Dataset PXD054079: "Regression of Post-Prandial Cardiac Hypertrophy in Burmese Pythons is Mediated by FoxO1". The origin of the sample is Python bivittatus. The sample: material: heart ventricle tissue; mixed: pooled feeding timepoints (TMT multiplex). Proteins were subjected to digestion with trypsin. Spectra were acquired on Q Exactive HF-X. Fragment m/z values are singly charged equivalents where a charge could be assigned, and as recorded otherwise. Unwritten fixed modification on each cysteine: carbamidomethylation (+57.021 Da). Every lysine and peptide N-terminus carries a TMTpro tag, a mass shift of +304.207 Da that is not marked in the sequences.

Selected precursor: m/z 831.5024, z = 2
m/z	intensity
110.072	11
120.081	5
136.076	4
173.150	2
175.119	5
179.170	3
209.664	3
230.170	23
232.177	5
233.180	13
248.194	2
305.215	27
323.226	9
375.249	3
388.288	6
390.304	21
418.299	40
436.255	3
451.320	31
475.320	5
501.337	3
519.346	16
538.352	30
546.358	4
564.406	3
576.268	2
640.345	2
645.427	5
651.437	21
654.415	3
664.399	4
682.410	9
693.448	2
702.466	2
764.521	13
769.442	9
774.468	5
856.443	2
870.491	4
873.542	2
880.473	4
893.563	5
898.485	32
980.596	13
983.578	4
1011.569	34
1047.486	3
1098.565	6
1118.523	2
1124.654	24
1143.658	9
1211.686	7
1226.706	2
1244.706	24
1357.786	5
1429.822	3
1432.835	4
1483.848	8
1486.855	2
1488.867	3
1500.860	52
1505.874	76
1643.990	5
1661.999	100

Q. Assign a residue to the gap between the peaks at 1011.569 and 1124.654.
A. The residue matching the gap of 113.085 is leucine or isoleucine (L/I), residue mass 113.084.

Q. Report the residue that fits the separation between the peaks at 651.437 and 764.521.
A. The interval measures 113.084 and matches leucine or isoleucine (L/I), residue mass 113.084.

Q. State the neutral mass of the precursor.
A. 1660.990 Da, found by subtracting 1.00728 from the m/z and multiplying the difference by 2.

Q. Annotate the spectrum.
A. 136.076 immonium Y | 305.215 intact tag | 390.304 a1 | 418.299 b1 | 451.320 y1 | 501.337 b2-H2O | 519.346 b2 | 538.352 y2 | 651.437 y3 | 654.415 a3 | 664.399 b3-H2O | 682.410 b3 | 764.521 y4 | 769.442 b4 | 870.491 a5 | 880.473 b5-H2O | 893.563 y5 | 898.485 b5 | 980.596 y6 | 983.578 a6 | 1011.569 b6 | 1124.654 b7 | 1143.658 y7 | 1211.686 b8 | 1226.706 y8-H2O | 1244.706 y8 | 1661.999 precursor

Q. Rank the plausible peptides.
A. ITYSELLSK
How sure: 0.99
Other possibilities: none

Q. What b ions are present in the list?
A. b1, b2, b3, b4, b5, b6, b7 and b8.

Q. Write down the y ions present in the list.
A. y1, y2, y3, y4, y5, y6, y7 and y8.

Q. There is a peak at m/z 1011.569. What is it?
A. The peak at m/z 1011.569 is assigned to b6, which represents the first 6 residues (ITYSEL), charge 1+.

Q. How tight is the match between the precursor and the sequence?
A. The mass error is +0.3 ppm, as the calculated m/z is 831.5021.